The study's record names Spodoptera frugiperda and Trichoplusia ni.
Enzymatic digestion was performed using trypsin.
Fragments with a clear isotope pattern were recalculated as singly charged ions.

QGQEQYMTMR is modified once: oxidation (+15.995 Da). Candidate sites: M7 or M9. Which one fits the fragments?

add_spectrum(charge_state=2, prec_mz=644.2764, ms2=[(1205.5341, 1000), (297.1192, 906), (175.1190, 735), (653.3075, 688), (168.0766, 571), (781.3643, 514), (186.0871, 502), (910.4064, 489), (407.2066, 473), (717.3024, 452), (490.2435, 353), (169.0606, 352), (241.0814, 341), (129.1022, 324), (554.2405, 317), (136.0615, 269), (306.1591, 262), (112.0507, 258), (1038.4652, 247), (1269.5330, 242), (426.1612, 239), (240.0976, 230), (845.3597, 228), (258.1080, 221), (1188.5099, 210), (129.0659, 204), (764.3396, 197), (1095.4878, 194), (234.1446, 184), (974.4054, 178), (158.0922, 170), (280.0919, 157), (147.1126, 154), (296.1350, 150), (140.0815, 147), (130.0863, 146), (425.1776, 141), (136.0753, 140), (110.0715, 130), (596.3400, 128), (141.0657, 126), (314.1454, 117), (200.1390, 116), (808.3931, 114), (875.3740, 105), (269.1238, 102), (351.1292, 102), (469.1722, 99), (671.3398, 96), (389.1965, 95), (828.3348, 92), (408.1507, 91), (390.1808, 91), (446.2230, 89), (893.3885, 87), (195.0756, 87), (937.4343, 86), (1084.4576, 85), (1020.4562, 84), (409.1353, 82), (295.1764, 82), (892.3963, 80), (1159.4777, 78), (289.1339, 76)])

Looking at y_2 at 306.1591 and y_3 at 407.2066, the match is with M7, not with M9. Position of the modification: M7. Written out: QGQEQYM(+15.99)TMR.

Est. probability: 99%
Labelled peaks: 297.1192 -> b_3-NH3; 175.1190 -> y_1; 653.3075 -> y_5-CH4SO; 168.0766 -> b_2-H2O; 781.3643 -> y_6-CH4SO; 186.0871 -> b_2; 910.4064 -> y_7-CH4SO; 407.2066 -> y_3; 717.3024 -> y_5; 490.2435 -> y_4-CH4SO; 169.0606 -> b_2-NH3; 554.2405 -> y_4; 306.1591 -> y_2; 1038.4652 -> y_8-CH4SO; 426.1612 -> b_4-NH3; 240.0976 -> int. QE-H2O; 845.3597 -> y_6; 258.1080 -> int. QE; 1095.4878 -> y_9-CH4SO; 974.4054 -> y_7; 158.0922 -> a_2; 296.1350 -> b_3-H2O; 425.1776 -> b_4-H2O; 136.0753 -> imm. Y; 314.1454 -> b_3; 389.1965 -> y_3-H2O; 828.3348 -> y_6-NH3; 390.1808 -> y_3-NH3; 1084.4576 -> y_8-H2O; 1159.4777 -> y_9; 289.1339 -> y_2-NH3